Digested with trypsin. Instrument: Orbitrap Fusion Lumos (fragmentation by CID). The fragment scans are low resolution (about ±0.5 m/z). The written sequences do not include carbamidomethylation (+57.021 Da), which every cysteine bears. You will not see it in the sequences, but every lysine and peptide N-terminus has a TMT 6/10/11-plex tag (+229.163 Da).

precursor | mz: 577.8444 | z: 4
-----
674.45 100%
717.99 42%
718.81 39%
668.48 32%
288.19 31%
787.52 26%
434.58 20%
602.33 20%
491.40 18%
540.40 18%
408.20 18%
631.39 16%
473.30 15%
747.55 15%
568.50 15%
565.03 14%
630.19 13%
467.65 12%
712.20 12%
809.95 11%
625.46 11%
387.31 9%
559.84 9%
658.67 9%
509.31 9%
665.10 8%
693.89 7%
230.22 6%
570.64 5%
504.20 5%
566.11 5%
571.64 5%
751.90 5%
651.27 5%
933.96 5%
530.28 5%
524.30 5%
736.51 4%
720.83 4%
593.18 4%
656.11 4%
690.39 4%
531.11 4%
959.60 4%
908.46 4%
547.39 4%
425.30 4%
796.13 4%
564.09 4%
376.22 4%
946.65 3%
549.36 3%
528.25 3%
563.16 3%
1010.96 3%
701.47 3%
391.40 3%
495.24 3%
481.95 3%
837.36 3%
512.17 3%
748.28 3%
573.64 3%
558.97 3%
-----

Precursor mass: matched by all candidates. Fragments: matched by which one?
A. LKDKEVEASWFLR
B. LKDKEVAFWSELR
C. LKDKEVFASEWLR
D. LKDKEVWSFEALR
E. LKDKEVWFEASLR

LKDKEVAFWSELR, option B.

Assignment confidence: 99%
Annotated peaks:
y2 288.19
b3++ 408.20
b6+++ 467.65
b7+++ 491.40
b8+++ 540.40
y9-H2O++ 559.84
b10+++ 631.39
b11+++ 674.45
y5 690.39
b12+++ 712.20
b7++ 736.51
y10++ 747.55
a3 787.52
b8++ 809.95
y6 837.36
y7 908.46
b10++ 946.65